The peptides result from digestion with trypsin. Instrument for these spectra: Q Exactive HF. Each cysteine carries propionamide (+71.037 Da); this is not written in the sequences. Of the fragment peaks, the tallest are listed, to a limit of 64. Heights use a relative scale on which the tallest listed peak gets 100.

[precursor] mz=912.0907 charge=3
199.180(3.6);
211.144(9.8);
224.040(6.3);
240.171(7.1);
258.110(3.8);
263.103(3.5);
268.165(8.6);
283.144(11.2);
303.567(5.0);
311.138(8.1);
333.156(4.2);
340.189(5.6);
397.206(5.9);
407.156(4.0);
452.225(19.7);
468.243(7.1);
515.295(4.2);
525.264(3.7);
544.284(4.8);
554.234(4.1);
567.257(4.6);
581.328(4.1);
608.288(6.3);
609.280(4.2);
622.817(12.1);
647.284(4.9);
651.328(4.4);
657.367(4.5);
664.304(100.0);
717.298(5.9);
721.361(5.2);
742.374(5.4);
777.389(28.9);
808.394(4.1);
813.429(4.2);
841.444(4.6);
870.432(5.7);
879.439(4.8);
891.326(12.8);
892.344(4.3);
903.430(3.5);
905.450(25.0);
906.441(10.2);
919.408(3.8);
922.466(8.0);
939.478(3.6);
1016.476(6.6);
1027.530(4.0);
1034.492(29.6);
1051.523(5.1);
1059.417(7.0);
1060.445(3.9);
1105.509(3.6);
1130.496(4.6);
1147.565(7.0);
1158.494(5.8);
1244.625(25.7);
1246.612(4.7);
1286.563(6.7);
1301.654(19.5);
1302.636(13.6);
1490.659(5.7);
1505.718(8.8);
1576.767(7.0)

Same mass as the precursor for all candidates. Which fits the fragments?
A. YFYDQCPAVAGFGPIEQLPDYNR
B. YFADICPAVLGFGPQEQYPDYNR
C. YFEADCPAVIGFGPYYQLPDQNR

YFYDQCPAVAGFGPIEQLPDYNR, candidate A.

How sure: secure, 99%
Identified fragments:
- 664.304: y5
- 1034.492: y8
- 777.389: y6
- 1244.625: y10
- 905.450: y7
- 452.225: y3
- 1301.654: y11
- 891.326: b6
- 622.817: y10++
- 283.144: a2
- 211.144: PI internal
- 1505.718: y13
- 268.165: PAV internal
- 311.138: b2
- 922.466: y17++
- 468.243: PIEQ internal
- 1147.565: y9
- 1576.767: y14
- 1059.417: b8
- 1286.563: b11
- 1016.476: y8-H2O
- 717.298: b5
- 397.206: GPIE internal
- 1158.494: b9
- 1490.659: b13
- 340.189: PIE internal
- 647.284: y5-NH3
- 567.257: y4
- 1130.496: a9
- 651.328: y11++
- 333.156: AGFG internal
- 581.328: PIEQL internal
- 407.156: YDQ internal
- 258.110: EQ internal